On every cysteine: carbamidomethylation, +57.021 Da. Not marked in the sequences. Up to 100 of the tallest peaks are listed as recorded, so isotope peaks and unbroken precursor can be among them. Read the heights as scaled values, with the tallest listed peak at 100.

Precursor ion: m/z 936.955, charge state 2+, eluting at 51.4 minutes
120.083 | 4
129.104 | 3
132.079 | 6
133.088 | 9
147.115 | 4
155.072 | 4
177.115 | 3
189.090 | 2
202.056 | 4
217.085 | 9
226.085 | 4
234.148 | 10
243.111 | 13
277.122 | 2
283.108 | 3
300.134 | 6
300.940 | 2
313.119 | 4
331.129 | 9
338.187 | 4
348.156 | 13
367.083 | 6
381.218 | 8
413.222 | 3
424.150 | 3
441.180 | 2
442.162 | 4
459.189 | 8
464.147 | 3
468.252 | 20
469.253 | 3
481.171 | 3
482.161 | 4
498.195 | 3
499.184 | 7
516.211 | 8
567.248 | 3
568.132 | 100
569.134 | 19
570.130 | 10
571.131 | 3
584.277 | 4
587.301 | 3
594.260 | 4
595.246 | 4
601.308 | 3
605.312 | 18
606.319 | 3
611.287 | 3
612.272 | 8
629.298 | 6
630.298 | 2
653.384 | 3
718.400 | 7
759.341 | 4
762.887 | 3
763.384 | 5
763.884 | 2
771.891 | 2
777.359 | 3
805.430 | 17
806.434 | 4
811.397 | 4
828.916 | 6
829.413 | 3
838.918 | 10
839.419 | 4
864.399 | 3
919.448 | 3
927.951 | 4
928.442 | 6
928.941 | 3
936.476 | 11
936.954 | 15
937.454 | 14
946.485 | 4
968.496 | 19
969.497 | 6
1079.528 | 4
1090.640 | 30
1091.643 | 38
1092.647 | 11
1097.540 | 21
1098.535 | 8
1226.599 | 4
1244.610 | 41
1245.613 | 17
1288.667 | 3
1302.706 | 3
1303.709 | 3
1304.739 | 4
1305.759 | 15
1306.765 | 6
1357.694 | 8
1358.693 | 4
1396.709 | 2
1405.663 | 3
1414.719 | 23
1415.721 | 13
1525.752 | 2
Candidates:
1. TDNQGLFEYSLHSFSK [near certain, 99%]
PTMs: none
Elemental formula: C84H121N21O28
Backbone bonds with an ion: 14 of 15
Order taken from the database: T1-D2
Fragment assignments: 120.083 = F immonium, 129.104 = y(1)-H2O, 147.115 = y(1), 189.090 = a(2), 217.085 = b(2), 234.148 = y(2), 243.111 = internal NQ, 277.122 = internal FE, 300.134 = internal NQG, 313.119 = b(3)-H2O, 331.129 = b(3), 338.187 = internal SLH, 381.218 = y(3), 413.222 = internal NQGL, 441.180 = b(4)-H2O, 442.162 = b(4)-NH3, 459.189 = b(4), 468.252 = y(4), 469.253 = y(4) M+1, 499.184 = b(5)-NH3, 516.211 = b(5), 587.301 = y(5)-H2O, 605.312 = y(5), 606.319 = y(5) M+1, 611.287 = b(6)-H2O, 612.272 = b(6)-NH3, 629.298 = b(6), 630.298 = b(6) M+1, 718.400 = y(6), 759.341 = b(7)-NH3, 762.887 = y(13)-H2O++, 763.384 = y(13)-NH3++, 763.884 = y(13)-NH3++ M+1, 771.891 = y(13)++, 805.430 = y(7), 806.434 = y(7) M+1, 828.916 = y(14)++, 829.413 = y(14)++ M+1, 927.951 = prec-H2O++, 928.442 = prec-NH3++, 928.941 = prec-NH3++ M+1, 936.954 = prec++, 937.454 = prec++ M+1, 968.496 = y(8), 969.497 = y(8) M+1, 1079.528 = y(9)-H2O, 1097.540 = y(9), 1098.535 = y(9) M+1, 1226.599 = y(10)-H2O, 1244.610 = y(10), 1245.613 = y(10) M+1, 1357.694 = y(11), 1358.693 = y(11) M+1, 1396.709 = y(12)-H2O, 1405.663 = b(12), 1414.719 = y(12), 1415.721 = y(12) M+1, 1525.752 = y(13)-NH3

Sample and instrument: Conditions of this sample: material: bacterial cells; medium: meat simulation medium; time: exponential growth phase. Proteolysis was carried out with trypsin. Fragment spectra were generated by HCD and measured on Q Exactive HF-X.